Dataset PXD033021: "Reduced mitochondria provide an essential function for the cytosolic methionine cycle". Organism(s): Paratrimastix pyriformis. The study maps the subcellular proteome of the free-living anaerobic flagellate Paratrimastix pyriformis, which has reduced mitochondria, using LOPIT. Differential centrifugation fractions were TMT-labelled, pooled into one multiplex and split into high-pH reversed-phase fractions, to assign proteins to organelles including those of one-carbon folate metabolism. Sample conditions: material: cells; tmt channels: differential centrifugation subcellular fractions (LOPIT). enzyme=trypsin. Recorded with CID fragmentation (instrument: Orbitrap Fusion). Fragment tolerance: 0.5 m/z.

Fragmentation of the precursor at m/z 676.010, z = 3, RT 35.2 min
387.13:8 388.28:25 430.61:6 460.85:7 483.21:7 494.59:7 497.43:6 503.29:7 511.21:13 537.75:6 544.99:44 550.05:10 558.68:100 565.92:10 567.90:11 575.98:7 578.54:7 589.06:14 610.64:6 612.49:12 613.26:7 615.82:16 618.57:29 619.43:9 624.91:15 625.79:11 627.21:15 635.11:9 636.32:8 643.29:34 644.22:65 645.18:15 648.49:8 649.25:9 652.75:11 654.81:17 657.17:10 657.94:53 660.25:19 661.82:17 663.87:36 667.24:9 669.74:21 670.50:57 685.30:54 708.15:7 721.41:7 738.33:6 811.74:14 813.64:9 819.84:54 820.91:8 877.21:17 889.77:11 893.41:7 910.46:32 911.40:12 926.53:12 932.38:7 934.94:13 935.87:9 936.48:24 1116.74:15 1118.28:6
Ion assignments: y4 = 388.28, y7 = 685.30, y9 = 910.46, b3 = 644.22, b4(2+) = 387.13, b5(2+) = 430.61, b7(2+) = 558.68, b12(2+) = 819.84, b14(2+) = 877.21, b15(2+) = 926.53, y9-NH3 = 893.41, b2-H2O = 497.43, y12(2+) or b3-NH3 = 627.21, b3+i = 645.18, y9+i = 911.40
Assignment: [TMT6plex]-EREESQQPQPAEGGVR
Reliability: 0.99
Not ruled out: none close
Modified residues: a TMT 6/10/11-plex tag on the N-terminus; Calculated mass: 2025.0078 Da; Backbone bonds with an ion: 8 of 15; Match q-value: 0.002; Protein match: ATP-dependent RNA helicase (PAPYR_10712, A0ABQ8U5D4); Protein positions: 727-742; Species: Paratrimastix pyriformis; Neutral mass: 2025.008 Da; Residues whose order the peaks leave open: E1-E3, P8-Q9, P10-E12